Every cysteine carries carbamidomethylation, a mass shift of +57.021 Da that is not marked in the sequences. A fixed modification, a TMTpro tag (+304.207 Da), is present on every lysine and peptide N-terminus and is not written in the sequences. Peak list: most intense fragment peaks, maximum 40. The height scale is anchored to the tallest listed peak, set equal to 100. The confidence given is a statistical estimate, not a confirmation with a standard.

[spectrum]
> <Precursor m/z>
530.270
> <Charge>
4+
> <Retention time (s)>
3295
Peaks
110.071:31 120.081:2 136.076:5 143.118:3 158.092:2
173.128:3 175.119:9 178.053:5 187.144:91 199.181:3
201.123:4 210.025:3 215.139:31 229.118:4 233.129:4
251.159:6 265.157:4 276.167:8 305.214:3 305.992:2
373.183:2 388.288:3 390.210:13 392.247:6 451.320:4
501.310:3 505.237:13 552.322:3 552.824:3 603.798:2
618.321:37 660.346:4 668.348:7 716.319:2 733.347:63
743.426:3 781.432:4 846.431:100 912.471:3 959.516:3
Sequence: SHMPYTNAMIHEVQR 0.99
Mods: only the fixed ones | Chemical formula: C85[13C]7H145N25[15N]2O26S2 | Theoretical neutral mass: 2117.0471 Da | Share of listed intensity explained: 17% | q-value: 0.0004 | Protein: Cytochrome P450 2C54 (Cyp2c54, Q6XVG2) | Residues: 343-357 | Taxon: Mus musculus | Precursor neutral mass: 2117.051 Da | Order not fixed by the main ion series: P4-A8, H11-Q14
Annotated peaks:
imm. H	110.071
imm. Y	136.076
y1-17	158.092
y1	175.119
b2^2	265.157
whole tag	305.214
b1	392.247
a2	501.310
b8^2	603.798
b3	660.346
y5	668.348
y6	781.432
y7	912.471

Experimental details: Species in the dataset: Acyrthosiphon pisum and Mus musculus. Cleaved with trypsin. The data were collected using HCD fragmentation.